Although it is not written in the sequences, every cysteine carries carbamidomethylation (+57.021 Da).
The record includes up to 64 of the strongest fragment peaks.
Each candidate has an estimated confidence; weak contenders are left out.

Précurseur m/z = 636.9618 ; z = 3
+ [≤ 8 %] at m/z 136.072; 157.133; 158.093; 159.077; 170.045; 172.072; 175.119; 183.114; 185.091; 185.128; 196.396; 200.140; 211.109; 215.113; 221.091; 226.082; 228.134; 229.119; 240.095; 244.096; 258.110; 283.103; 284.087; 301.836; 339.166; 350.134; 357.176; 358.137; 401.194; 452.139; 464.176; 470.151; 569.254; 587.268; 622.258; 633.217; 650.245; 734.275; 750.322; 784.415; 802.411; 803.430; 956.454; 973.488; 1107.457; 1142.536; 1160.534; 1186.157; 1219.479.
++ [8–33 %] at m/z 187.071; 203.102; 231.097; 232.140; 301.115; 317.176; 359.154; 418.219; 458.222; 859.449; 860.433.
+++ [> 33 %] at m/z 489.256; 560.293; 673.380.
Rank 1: TEQVEYGENGEIAAWGR (confidence 99%)
PTMs: none
Error: -0.7 ppm
Source protein: Glutaminase GtaA (SMACR_06286, A0A8S8ZZ04)
Protein positions: 190-206
Precursor neutral mass: 1907.864 Da
Labelled peaks: {"175.119": "y1", "232.140": "y2", "418.219": "y3", "489.256": "y4", "560.293": "y5", "673.380": "y6", "802.411": "y7", "859.449": "y8", "973.488": "y9", "231.097": "b2", "359.154": "b3", "458.222": "b4", "587.268": "b5", "750.322": "b6", "1107.457": "b10", "158.093": "y1-NH3", "215.113": "y2-NH3", "401.194": "y3-NH3", "784.415": "y7-H2O", "956.454": "y9-NH3", "1142.536": "y11-NH3", "569.254": "b5-H2O", "1219.479": "b11-NH3", "203.102": "a2", "157.133": "internal IA-CO", "159.077": "internal GE-CO", "172.072": "internal NG", "185.128": "internal IA", "187.071": "internal GE", "200.140": "internal QV-CO", "211.109": "internal VE-H2O", "221.091": "internal YG", "228.134": "internal QV", "229.119": "internal VE", "240.095": "internal EQ-H2O", "258.110": "internal EQ", "283.103": "internal GEN-H2O", "301.115": "internal GEN", "339.166": "internal EQV-H2O", "350.134": "internal EYG", "357.176": "internal EQV", "358.137": "internal GENG", "464.176": "internal YGEN"}

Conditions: Species sampled: Sordaria macrospora. Conditions of this sample: strain: R19027 (wild type); genotype: wild type; genome: PRJNA391581; material: mycelium; time: 7 days; medium: BMM liquid medium; method: trypsin digestion, pH 8. The proteins underwent trypsin digestion.